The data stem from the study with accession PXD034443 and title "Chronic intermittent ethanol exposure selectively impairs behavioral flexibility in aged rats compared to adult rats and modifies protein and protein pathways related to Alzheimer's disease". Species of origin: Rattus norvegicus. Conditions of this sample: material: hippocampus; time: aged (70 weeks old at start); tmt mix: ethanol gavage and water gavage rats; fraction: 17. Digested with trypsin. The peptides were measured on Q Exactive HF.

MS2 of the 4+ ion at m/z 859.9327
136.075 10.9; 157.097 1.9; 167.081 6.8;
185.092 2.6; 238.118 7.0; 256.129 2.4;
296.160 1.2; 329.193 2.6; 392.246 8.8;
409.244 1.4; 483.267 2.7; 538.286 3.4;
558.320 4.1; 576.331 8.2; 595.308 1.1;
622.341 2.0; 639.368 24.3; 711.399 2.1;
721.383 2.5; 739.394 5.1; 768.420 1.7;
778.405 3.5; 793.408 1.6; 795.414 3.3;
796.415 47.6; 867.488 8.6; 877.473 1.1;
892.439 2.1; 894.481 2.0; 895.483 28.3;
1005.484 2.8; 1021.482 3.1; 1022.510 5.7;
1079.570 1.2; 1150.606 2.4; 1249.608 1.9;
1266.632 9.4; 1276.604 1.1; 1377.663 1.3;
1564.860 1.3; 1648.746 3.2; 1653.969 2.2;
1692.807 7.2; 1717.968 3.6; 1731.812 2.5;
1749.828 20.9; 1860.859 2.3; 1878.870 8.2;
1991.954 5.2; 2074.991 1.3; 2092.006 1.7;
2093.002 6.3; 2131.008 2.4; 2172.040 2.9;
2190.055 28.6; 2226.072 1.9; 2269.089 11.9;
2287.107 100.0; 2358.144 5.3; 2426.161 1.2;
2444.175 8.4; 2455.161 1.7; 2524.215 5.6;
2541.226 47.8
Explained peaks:
  136.08 immonium Y
  157.10 internal-GV
  167.08 internal-PS-H2O
  185.09 internal-PS
  238.12 internal-PSA-H2O
  256.13 internal-PSA
  296.16 internal-PPT
  329.19 y3
  392.25 b1
  409.24 internal-PPTL
  538.29 internal-PPTLE
  558.32 b3-H2O
  576.33 b3
  595.31 internal-PPTLEG
  622.34 y6-NH3
  639.37 y6
  711.40 a4
  721.38 b4-H2O
  739.39 b4
  768.42 a5
  778.41 b5-H2O
  793.41 y8-H2O
  796.42 b5
  867.49 a6
  877.47 b6-H2O
  895.48 b6
  1005.48 y11-NH3
  1022.51 y11
  1079.57 b8
  1150.61 b9
  1249.61 y13-NH3
  1266.63 y13
  1377.66 y14-H2O
  1692.81 y17
  1731.81 y18-H2O
  1749.83 y18
  1860.86 y19-H2O
  1878.87 y19
  1991.95 y20
  2074.99 y21-H2O
  2093.00 y21
  2172.04 y22-H2O
  2190.06 y22
  2269.09 y23-H2O
  2287.11 y23
  2358.14 y24
  2524.22 y26-H2O
Candidates, best first:
- (tmtpro)-SPSYGVPSAPPTLEGPAEEPFPGGGDGPRPGR: very strong, 99%
PTMs: a TMTpro tag on the N-terminus
Error: -0.1 ppm